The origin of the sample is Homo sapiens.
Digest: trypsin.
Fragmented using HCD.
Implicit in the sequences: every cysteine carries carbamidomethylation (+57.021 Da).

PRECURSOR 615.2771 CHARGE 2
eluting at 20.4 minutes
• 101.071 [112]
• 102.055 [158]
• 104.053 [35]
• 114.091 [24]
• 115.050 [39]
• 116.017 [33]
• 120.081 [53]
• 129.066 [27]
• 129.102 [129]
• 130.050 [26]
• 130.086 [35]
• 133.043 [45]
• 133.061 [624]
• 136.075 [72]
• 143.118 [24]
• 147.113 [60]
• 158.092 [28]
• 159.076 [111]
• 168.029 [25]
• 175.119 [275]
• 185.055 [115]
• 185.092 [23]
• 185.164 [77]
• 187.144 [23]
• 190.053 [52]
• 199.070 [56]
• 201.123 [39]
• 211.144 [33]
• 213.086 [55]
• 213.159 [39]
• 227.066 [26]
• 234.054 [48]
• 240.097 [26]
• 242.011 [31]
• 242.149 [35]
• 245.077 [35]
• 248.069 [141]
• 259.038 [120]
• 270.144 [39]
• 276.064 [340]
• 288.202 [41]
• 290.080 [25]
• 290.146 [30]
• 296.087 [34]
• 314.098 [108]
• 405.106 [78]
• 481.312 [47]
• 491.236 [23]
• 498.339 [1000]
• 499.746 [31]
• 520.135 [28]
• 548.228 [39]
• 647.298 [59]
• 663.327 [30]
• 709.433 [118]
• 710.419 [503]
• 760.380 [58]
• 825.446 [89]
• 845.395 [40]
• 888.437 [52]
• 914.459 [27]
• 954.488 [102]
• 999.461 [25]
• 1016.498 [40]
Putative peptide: DCEDPN[+0.9840]PLIR [0.99]
Intensity explained: 52% | Bonds covered: 6 of 9 | Observed mass: 1228.540 Da
Fragment ions: 102.055 -> E immonium, 133.043 -> C(cam) immonium, 158.092 -> y1-NH3, 175.119 -> y1, 185.092 -> int. DP-CO, 211.144 -> int. PL, 213.086 -> int. DP, 227.066 -> int. ED-H2O, 245.077 -> int. ED, 248.069 -> a2, 276.064 -> b2, 288.202 -> y2, 290.080 -> int. CE, 405.106 -> b3, 481.312 -> y4-NH3, 498.339 -> y4, 520.135 -> b4, 710.419 -> y6, 825.446 -> y7, 954.488 -> y8